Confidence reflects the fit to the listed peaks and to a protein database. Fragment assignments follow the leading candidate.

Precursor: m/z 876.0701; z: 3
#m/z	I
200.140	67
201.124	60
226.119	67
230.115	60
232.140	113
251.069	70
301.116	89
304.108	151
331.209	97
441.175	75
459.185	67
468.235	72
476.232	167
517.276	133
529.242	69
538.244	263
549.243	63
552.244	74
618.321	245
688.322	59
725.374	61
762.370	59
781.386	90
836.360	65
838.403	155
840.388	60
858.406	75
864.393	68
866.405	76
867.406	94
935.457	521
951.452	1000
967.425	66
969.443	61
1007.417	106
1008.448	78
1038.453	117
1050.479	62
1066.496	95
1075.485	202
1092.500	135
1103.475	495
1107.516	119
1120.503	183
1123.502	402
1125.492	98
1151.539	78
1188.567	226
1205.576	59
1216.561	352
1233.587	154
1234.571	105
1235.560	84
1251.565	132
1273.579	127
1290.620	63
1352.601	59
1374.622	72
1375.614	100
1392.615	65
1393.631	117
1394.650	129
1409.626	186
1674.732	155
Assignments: 232.140 [y2 +GR] | 331.209 [y3 +V] | 517.276 [y5 +GE] | 618.321 [y6 +T] | 781.386 [y7 +Y] | 838.403 [y8 +G] | 935.457 [y9 +P] | 468.235 [y9 2+] | 1050.479 [y10 +D] | 1107.516 [y11 +G] | 1235.560 [y12 +Q] | 1393.631 [y14 +GT] | 549.243 [b5] | 836.360 [b8 +TGE] | 1007.417 [b10 +NG] | 1120.503 [b11 +L] | 1233.587 [b12 +I] | 1290.620 [b13 +G] | 1375.614 [y14-H2O] | 688.322 [y14-H2O 2+] | 951.452 [y19-H2O 2+] | 1103.475 [b11-NH3] | 552.244 [b11-NH3 2+] | 1216.561 [b12-NH3] | 1273.579 [b13-NH3] | 1374.622 [b14-NH3] | 1674.732 [b17-NH3] | 1075.485 [b22-NH3 2+] | 230.115 [int. TQ] | 301.116 [int. GEN]
Match: GYRGDTGENGLIGTQGDPGYTGEVGR
Confidence: probable
Close rivals: none found
Mods: none
Monoisotopic mass: 2625.2055 Da
Mass error: -6.5 ppm
Matched intensity: 59%
Backbone bonds with an ion: 16 of 25
Precursor neutral mass: 2625.188 Da
Order taken from the database: G1-D5, T6-E8, N9-G10, G22-E23, G25-R26

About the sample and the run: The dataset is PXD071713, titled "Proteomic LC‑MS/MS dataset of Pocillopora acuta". Sample source (organism): Pocillopora acuta. Experimental condition: material: whole larvae (pool of 10); time: planula larva. Digestion of the proteins employed trypsin. The mass spectrometer used was Q Exactive HF, with HCD as the fragmentation method.